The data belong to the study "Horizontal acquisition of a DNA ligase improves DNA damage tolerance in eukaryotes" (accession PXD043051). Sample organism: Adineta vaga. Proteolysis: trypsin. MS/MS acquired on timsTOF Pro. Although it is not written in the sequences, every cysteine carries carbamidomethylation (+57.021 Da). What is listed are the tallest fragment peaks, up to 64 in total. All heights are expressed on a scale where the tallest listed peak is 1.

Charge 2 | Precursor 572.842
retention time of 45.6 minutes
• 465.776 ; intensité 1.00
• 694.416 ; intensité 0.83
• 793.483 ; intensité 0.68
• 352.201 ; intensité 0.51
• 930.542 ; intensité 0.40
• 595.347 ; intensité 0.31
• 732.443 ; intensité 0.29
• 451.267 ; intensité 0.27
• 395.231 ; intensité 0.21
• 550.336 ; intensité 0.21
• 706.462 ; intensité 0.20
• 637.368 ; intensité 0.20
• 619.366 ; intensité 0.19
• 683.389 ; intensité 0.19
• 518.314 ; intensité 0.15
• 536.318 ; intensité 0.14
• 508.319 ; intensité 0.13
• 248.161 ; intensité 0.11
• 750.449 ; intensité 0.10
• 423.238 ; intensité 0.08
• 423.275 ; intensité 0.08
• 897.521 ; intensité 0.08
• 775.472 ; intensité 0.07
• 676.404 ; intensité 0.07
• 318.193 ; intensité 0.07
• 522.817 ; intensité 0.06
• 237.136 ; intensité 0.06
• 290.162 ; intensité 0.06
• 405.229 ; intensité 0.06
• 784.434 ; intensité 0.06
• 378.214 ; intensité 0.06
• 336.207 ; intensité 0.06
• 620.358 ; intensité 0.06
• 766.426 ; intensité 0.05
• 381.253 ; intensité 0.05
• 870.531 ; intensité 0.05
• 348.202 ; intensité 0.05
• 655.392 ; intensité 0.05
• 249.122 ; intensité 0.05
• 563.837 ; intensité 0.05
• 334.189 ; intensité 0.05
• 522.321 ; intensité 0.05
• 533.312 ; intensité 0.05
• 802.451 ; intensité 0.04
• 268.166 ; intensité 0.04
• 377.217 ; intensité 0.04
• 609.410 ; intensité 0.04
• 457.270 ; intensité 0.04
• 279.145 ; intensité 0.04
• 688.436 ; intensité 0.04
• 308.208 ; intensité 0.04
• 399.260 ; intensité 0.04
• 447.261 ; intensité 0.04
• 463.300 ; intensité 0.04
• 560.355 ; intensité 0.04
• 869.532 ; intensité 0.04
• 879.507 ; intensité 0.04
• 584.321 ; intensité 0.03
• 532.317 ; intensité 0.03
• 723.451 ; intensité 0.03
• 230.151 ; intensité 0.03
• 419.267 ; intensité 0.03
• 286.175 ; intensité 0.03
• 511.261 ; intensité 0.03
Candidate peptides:
  TIHVVSLFTK	0.99
Mods: none
Chemical formula: C54H89N13O14
Calculated monoisotopic mass: 1143.6652 Da
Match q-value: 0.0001
Order taken from the database: T9-K10
Peaks accounted for:
• 465.776 ; intensité 1.00 "y8++"
• 694.416 ; intensité 0.83 "y6"
• 793.483 ; intensité 0.68 "y7"
• 352.201 ; intensité 0.51 "b3"
• 930.542 ; intensité 0.40 "y8"
• 595.347 ; intensité 0.31 "y5"
• 732.443 ; intensité 0.29 "b7-H2O"
• 451.267 ; intensité 0.27 "b4"
• 395.231 ; intensité 0.21 "y3"
• 550.336 ; intensité 0.21 "b5"
• 706.462 ; intensité 0.20 "none"
• 637.368 ; intensité 0.20 "b6"
• 619.366 ; intensité 0.19 "none"
• 683.389 ; intensité 0.19 "none"
• 518.314 ; intensité 0.15 "none"
• 536.318 ; intensité 0.14 "none"
• 508.319 ; intensité 0.13 "y4"
• 248.161 ; intensité 0.11 "y2"
• 750.449 ; intensité 0.10 "b7"
• 423.238 ; intensité 0.08 "int(HVVS)"
• 423.275 ; intensité 0.08 "a4"
• 897.521 ; intensité 0.08 "b8"
• 775.472 ; intensité 0.07 "y7-H2O"
• 676.404 ; intensité 0.07 "y6-H2O"
• 318.193 ; intensité 0.07 "none"
• 522.817 ; intensité 0.06 "none"
• 237.136 ; intensité 0.06 "int(HV)"
• 290.162 ; intensité 0.06 "none"
• 405.229 ; intensité 0.06 "none"
• 784.434 ; intensité 0.06 "none"
• 378.214 ; intensité 0.06 "none"
• 336.207 ; intensité 0.06 "int(HVV)"
• 620.358 ; intensité 0.06 "none"
• 766.426 ; intensité 0.05 "none"
• 381.253 ; intensité 0.05 "none"
• 870.531 ; intensité 0.05 "none"
• 348.202 ; intensité 0.05 "none"
• 655.392 ; intensité 0.05 "none"
• 249.122 ; intensité 0.05 "int(FT)"
• 563.837 ; intensité 0.05 "precursor-H2O++"
• 334.189 ; intensité 0.05 "b3-H2O"
• 522.321 ; intensité 0.05 "y9++"
• 533.312 ; intensité 0.05 "none"
• 802.451 ; intensité 0.04 "none"
• 268.166 ; intensité 0.04 "int(VVS-H2O)"
• 377.217 ; intensité 0.04 "y3-H2O"
• 609.410 ; intensité 0.04 "none"
• 457.270 ; intensité 0.04 "none"
• 279.145 ; intensité 0.04 "none"
• 688.436 ; intensité 0.04 "none"
• 308.208 ; intensité 0.04 "none"
• 399.260 ; intensité 0.04 "int(VVSL)"
• 447.261 ; intensité 0.04 "int(VSLF)"
• 463.300 ; intensité 0.04 "none"
• 560.355 ; intensité 0.04 "none"
• 869.532 ; intensité 0.04 "a8"
• 879.507 ; intensité 0.04 "b8-H2O"
• 584.321 ; intensité 0.03 "none"
• 532.317 ; intensité 0.03 "none"
• 723.451 ; intensité 0.03 "none"
• 230.151 ; intensité 0.03 "y2-H2O"
• 419.267 ; intensité 0.03 "none"
• 286.175 ; intensité 0.03 "int(VVS)"
• 511.261 ; intensité 0.03 "none"